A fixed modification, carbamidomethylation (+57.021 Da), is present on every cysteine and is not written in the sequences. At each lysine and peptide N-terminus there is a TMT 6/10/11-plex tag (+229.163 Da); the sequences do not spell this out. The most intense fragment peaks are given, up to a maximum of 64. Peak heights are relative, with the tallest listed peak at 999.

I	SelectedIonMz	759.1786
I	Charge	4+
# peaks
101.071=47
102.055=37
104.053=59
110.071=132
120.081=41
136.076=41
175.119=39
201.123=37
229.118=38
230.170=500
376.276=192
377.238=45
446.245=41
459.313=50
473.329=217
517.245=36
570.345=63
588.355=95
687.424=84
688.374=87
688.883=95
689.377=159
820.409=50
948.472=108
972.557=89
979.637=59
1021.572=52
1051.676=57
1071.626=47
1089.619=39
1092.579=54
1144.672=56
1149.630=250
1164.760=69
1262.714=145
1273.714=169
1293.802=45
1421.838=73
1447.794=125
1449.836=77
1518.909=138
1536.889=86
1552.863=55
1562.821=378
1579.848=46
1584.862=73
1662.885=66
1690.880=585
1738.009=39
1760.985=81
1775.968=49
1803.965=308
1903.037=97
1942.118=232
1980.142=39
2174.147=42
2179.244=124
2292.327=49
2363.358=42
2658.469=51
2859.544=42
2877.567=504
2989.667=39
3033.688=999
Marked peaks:
102.055 → imm(E)
104.053 → imm(M)
120.081 → imm(F)
230.170 → intact tag
376.276 → y(1)
377.238 → b(1)
473.329 → y(2)
1092.579 → b(8)
1144.672 → y(8)
1273.714 → y(9)
1421.838 → a(9)
1449.836 → b(9)
1584.862 → y(12)
1760.985 → b(12)
1942.118 → y(13)
3033.688 → precursor
Leading candidate: FATVEVTDKPVDEALREAMPK
Certainty: 0.90
Modifications: only the fixed ones
Theoretical neutral mass: 3032.6825 Da
Precursor error: +0.9 ppm
Explained intensity: 37%
Backbone bonds with an ion: 7 of 20
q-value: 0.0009
Protein's organism: Homo sapiens
Neutral mass: 3032.685 Da
Order taken from the database: A2-D8, P10-D12, A14-M19

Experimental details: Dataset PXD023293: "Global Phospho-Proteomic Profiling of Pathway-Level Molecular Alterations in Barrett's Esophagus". Source species: Homo sapiens. Sample conditions: material: esophageal biopsy; multiplexed: Barrett's esophagus, paired adjacent normal and non-Barrett's control biopsies. The digesting enzyme was trypsin. Mass spectrometer used: Q Exactive HF-X. Multiply charged fragments may be listed at their singly charged m/z, since the data were charge-deconvoluted.